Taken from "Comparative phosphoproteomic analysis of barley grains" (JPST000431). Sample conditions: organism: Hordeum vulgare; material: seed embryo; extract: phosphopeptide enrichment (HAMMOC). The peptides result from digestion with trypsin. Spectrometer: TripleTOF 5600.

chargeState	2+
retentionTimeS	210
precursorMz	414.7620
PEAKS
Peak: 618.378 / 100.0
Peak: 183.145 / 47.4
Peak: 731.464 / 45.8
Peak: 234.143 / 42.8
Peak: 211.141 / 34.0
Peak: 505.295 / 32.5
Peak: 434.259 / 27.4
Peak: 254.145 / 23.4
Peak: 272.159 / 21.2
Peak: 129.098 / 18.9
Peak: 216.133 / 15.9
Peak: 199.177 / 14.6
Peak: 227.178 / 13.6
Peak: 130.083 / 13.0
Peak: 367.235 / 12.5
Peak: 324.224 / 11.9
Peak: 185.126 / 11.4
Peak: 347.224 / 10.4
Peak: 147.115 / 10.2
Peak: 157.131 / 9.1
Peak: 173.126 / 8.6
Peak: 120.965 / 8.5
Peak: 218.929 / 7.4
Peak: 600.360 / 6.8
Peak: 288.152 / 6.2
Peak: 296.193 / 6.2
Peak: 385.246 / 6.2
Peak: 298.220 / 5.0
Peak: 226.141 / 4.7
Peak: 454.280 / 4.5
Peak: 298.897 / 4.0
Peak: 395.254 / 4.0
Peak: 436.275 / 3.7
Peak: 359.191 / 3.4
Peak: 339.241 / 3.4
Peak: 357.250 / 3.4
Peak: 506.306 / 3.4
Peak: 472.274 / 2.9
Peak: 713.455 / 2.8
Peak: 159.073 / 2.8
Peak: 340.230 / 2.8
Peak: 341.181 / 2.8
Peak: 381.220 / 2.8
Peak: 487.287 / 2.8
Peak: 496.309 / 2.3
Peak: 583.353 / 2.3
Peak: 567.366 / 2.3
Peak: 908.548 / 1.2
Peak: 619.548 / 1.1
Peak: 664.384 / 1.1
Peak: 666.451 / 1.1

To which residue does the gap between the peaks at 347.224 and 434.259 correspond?
Observed difference: 87.035. Matching residue: serine (S). Residue mass: 87.032.

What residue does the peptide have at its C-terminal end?
That is lysine (K).

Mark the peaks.
y6: 618.378
a2: 183.145
y7: 731.464
y2: 234.143
b2: 211.141
y5: 505.295
y4: 434.259
internal LAS: 272.159
y2-18: 216.133
y1-17: 130.083
b3: 324.224
internal LA: 185.126
y3: 347.224
y1: 147.115
internal LA-28: 157.131
y6-18: 600.360
internal SLS: 288.152
internal ASLS: 359.191
y7-18: 713.455
y5-18: 487.287

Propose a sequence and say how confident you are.
PLLASLSK [99%]

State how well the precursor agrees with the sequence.
The computed m/z is 414.7631; the error is therefore -2.7 ppm.